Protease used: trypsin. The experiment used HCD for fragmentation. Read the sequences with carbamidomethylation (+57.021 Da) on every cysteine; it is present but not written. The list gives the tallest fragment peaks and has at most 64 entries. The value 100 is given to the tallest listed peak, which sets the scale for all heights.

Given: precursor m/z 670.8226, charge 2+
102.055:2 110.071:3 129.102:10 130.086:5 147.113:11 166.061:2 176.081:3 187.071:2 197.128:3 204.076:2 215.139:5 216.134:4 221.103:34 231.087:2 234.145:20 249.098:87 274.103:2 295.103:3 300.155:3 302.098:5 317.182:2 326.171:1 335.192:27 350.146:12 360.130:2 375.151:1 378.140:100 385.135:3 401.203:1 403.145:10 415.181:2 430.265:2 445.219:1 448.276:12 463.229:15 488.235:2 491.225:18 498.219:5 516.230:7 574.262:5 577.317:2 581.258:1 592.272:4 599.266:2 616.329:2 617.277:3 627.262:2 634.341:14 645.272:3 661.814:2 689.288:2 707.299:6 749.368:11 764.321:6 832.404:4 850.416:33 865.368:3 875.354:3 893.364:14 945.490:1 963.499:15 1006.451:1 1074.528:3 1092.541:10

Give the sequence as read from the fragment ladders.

Converting the precursor at m/z 670.8226 (2+) to neutral mass gives 1339.631 Da.

Beginning at water plus a proton (19.018), read the y ions from the C-terminus:
y1 147.113: +128.095 = K
y2 234.145: +87.032 = S
y3 335.192: +101.047 = T
y4 448.276: +113.084 = L/I
y5 577.317: +129.041 = E
y6 634.341: +57.024 = G
y7 749.368: +115.027 = D
y8 850.416: +101.048 = T
y9 963.499: +113.083 = L/I
y10 1092.541: +129.042 = E
From the final y ion to the full peptide (MH+): 248.10 = a gap (could be F + T, or M(+15.99) + T, in either order)

b-ion series, N-terminus onward, starting at 1.007 (a proton):
b2 249.098: +248.091 = a gap (could be M(+15.99) + T, in either order)
b3 378.140: +129.042 = E
b4 491.225: +113.085 = L/I
b5 592.272: +101.047 = T
b6 707.299: +115.027 = D
b7 764.321: +57.022 = G
b8 893.364: +129.043 = E
b9 1006.451: +113.087 = L/I
From the end of the b ladder to the whole peptide (MH+, less water): 316.18 = residues left unassigned

Putting the steps together: (248.091 Da)ELTDGELTSK. This is not a full sequence. L is written for L/I.

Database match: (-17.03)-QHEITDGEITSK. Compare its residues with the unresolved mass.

(-17.03)-QH accounts for the 248.091 gap (calc. 248.091).
Its calculated mass is 1339.626 Da, and the precursor gives 1339.631.

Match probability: 99%
Peak identities: b3 (378.140) | b2 (249.098) | a2 (221.103) | y8 (850.416) | y3 (335.192) | y2 (234.145) | b4 (491.225) | a4 (463.229) | y9 (963.499) | y6 (634.341) | b8 (893.364) | y4 (448.276) | a3 (350.146) | y7 (749.368) | y1 (147.113) | TDGE internal (403.145) | y10 (1092.541) | y1-18 (129.102) | b6 (707.299) | b7 (764.321) | IT internal (215.139) | y1-17 (130.086) | b5-18 (574.262) | DGE internal (302.098) | b5 (592.272) | y2-18 (216.134) | y8-18 (832.404) | a8 (865.368) | b8-18 (875.354) | imm H (110.071) | GEI internal (300.155) | y10-18 (1074.528) | IT-18 internal (197.128) | prec-18^2 (661.814) | b6-18 (689.288) | y3-18 (317.182) | DGEI internal (415.181) | b3-18 (360.130) | GE internal (187.071) | imm E (102.055) | y4-18 (430.265) | TDG internal (274.103) | b2-18 (231.087) | y5 (577.317) | y6-18 (616.329) | GEIT internal (401.203) | b9 (1006.451) | y9-18 (945.490)